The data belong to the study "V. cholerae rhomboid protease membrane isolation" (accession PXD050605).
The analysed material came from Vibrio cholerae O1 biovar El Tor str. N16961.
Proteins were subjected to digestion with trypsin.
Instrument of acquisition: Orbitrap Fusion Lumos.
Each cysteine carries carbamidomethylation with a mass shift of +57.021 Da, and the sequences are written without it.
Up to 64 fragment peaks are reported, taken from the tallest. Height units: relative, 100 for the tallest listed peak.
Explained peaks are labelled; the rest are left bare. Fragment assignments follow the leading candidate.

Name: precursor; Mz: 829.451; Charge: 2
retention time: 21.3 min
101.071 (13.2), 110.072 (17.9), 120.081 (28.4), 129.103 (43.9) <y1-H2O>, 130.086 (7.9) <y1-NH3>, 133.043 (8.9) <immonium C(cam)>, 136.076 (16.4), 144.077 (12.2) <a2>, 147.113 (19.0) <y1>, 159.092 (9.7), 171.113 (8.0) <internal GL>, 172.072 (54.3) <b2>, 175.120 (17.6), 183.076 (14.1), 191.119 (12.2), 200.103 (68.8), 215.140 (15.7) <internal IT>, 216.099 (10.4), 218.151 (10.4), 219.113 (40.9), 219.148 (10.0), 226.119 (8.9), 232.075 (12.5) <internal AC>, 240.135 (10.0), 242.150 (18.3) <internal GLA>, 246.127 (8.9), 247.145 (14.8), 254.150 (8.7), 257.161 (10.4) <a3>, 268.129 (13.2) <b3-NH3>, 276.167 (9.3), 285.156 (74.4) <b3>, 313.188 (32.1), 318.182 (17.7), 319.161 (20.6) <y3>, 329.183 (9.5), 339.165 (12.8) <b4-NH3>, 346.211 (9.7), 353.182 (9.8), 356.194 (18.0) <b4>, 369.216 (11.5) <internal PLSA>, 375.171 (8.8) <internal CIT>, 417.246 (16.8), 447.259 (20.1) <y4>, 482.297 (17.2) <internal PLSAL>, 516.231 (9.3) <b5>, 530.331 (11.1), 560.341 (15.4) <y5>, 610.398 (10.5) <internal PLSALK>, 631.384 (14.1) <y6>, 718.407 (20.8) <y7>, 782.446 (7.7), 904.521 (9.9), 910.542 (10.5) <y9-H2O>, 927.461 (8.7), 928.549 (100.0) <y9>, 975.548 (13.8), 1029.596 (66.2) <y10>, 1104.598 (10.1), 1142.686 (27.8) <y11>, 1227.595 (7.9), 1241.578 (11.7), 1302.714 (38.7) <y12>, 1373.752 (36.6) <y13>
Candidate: NGLACITPLSALKGDK - 0.99
Modified residues: only the fixed ones
Formula: C71H124N20O23S
Share of listed intensity explained: 60%
Bonds covered: 12 of 15
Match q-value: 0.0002
Precursor neutral mass: 1656.887 Da
Order not shown by the fragments: N1-G2, P8-L9, G14-D15
Probable second peptide in the scan: AQILQQASTSVLAQAK, 2+, precursor 828.97. Ions: b2 at 200.103, y2 at 218.151, b3 at 313.188, y3 at 346.211, y4 at 417.246, y5 at 530.331, y10 at 975.548